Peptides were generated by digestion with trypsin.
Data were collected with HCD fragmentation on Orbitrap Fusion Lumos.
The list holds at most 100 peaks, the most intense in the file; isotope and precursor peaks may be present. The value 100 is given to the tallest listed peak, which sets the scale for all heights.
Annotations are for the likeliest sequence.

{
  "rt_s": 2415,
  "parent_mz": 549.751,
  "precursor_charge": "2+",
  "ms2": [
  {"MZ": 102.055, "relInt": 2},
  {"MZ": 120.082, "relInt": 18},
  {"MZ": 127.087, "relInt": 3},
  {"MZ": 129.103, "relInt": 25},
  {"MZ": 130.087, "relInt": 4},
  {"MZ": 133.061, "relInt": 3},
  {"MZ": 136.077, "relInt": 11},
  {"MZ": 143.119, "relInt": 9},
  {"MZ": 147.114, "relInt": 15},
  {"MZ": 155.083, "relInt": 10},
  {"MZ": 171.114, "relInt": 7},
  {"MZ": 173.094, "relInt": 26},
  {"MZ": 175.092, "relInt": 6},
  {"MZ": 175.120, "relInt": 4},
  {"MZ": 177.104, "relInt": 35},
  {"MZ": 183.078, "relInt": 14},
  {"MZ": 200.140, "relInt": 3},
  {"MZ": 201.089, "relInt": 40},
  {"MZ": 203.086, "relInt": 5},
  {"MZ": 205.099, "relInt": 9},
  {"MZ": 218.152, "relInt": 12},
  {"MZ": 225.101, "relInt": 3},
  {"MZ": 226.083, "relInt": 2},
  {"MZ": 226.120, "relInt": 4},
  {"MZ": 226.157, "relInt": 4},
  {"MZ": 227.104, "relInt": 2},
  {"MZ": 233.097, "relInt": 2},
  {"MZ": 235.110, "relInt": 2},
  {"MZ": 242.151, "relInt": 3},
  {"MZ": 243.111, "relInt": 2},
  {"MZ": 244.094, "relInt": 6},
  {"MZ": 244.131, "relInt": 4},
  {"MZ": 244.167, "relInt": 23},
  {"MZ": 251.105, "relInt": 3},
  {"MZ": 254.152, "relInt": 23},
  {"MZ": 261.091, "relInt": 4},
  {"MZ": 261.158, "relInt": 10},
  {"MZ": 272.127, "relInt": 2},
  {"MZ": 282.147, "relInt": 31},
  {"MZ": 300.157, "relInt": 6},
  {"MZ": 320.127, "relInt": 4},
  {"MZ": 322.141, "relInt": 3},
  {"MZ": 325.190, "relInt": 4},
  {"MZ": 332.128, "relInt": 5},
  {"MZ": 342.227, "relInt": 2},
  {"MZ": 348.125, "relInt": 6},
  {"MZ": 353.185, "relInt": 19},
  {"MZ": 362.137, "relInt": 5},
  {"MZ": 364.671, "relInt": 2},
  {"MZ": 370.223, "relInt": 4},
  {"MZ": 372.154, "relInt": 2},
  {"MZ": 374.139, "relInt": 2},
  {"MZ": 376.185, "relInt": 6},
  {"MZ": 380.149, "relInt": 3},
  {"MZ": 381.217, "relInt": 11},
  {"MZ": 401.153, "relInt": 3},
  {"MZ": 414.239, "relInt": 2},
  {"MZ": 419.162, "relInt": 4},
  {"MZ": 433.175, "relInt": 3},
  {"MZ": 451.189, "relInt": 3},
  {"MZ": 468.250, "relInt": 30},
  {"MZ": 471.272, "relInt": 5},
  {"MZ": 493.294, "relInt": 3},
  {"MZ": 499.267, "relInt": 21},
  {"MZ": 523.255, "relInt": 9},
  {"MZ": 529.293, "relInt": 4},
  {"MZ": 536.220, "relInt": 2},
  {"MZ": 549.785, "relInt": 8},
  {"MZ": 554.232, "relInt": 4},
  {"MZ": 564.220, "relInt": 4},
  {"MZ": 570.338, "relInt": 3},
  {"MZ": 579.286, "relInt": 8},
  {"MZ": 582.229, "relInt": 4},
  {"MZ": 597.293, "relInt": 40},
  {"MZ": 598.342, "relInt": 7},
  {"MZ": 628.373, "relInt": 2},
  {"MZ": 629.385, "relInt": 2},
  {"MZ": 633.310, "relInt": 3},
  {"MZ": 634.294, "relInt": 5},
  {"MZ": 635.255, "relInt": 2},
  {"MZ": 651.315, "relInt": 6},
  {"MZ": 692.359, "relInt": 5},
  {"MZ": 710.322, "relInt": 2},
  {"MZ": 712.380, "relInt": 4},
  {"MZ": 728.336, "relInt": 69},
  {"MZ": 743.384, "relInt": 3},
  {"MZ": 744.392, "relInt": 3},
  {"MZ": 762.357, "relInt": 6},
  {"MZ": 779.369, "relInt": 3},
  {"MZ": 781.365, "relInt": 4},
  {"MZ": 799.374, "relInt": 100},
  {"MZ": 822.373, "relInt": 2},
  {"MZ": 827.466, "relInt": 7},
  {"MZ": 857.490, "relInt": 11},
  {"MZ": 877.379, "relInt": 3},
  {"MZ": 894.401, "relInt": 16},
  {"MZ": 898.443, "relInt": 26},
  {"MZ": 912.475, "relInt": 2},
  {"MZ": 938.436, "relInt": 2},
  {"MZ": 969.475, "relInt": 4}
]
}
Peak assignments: 120.082 is imm(F), 129.103 is y1-H2O, 130.087 is y1-NH3, 147.114 is y1, 177.104 is a2, 205.099 is b2, 244.131 is y2-NH3, 261.158 is y2, 320.127 is b3, 376.185 is y3, 523.255 is y4, 633.310 is y5-H2O, 634.294 is y5-NH3, 651.315 is y5, 779.369 is y6, 877.379 is y7-NH3, 894.401 is y7
Ranked matches:
  GFDQQFDNK | 0.99
Chemical formula: C48H67N13O17 | Calculated monoisotopic mass: 1097.4778 Da | Matched intensity: 19% | Observed mass: 1097.487 Da